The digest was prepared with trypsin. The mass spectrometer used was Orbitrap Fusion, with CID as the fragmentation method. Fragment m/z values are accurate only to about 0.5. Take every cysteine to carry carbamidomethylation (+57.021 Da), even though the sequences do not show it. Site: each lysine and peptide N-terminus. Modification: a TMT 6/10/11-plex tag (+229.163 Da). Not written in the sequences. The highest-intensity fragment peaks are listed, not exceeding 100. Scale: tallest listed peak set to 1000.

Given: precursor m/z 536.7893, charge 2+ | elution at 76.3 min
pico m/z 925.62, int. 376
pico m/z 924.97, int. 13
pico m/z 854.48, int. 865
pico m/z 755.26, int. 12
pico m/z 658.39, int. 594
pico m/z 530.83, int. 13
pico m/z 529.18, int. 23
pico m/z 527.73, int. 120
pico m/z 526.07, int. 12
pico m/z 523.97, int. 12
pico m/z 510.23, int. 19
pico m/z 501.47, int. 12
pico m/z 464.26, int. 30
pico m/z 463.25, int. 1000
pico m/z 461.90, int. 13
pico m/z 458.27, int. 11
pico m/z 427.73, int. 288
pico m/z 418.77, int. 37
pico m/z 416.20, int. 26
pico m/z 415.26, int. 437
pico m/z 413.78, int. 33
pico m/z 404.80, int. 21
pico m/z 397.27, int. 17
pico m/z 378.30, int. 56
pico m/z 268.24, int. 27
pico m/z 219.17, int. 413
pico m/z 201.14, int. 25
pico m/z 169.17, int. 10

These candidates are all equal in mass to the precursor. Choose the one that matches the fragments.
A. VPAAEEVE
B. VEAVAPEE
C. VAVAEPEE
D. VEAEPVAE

VEAEPVAE, labeled D. b and y ions matched to peaks: 1 for A, 3 for B, 1 for C and 8 for D.

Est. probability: 0.99
Ions assigned: b_6 = 854.48, b_4 = 658.39, y_4 = 415.26, y_2 = 219.17, b_7 = 925.62, prec-H2O²⁺ = 527.73, y_4 13C = 416.20, y_2-H2O = 201.14, y_4-H2O = 397.27, b_2 = 458.27